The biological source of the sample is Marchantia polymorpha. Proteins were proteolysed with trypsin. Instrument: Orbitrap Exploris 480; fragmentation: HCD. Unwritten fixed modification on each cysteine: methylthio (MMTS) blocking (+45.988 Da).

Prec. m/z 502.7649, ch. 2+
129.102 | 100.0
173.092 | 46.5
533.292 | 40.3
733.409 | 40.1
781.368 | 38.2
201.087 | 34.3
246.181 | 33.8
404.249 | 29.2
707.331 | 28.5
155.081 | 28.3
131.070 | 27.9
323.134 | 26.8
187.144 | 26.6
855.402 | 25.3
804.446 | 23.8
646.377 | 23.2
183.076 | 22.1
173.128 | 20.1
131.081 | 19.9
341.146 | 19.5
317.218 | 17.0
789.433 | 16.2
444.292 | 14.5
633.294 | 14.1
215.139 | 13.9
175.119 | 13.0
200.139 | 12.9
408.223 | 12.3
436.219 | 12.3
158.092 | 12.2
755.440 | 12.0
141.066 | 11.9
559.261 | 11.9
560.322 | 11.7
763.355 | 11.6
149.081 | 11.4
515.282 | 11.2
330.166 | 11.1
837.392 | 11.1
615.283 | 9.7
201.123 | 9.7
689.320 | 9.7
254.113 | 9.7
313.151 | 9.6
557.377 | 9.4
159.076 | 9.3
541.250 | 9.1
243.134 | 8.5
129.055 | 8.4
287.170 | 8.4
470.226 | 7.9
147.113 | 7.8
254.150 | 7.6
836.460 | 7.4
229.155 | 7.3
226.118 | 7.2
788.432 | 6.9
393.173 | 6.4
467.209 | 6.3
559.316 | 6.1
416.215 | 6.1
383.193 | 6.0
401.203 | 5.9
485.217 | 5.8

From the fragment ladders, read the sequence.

Precursor m/z = 502.7649, charge = 2+, neutral mass = 1003.515 Da.

The y ions, taken from the C-terminus, build up from water plus a proton (19.018):
y2 246.181: +227.163 = perhaps K + V (order unknown)
y3 317.218: +71.037 = A
y4 404.249: +87.031 = S
y5 533.292: +129.043 = E
y6 646.377: +113.085 = L/I
y7 733.409: +87.032 = S
y8 804.446: +71.037 = A
Subtract the last y ion from the whole peptide (MH+): 200.08 = perhaps A + E (order unknown)

So far the sequence reads [gap 200.08]ASLESA[gap 227.163], with masses in place of the unread parts. Mass does not tell L from I, so L stands for either.

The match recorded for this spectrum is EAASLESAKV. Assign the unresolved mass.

200.08 Da is EA, whose residues add up to 200.080.
227.163 Da is KV, whose residues add up to 227.163.
Calculated mass 1003.519 Da; observed 1003.515 Da.

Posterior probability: 0.99
Peaks accounted for:
a2 173.092
y5 533.292
y7 733.409
b2 201.087
y2 246.181
y4 404.249
y8 804.446
y6 646.377
b2-H2O 183.076
b4-H2O 341.146
y3 317.218
y5-H2O 515.282
internal SLE 330.166
b3-H2O 254.113
internal SAK 287.170
y2-NH3 229.155
internal ESAK 416.215
internal ASLE 401.203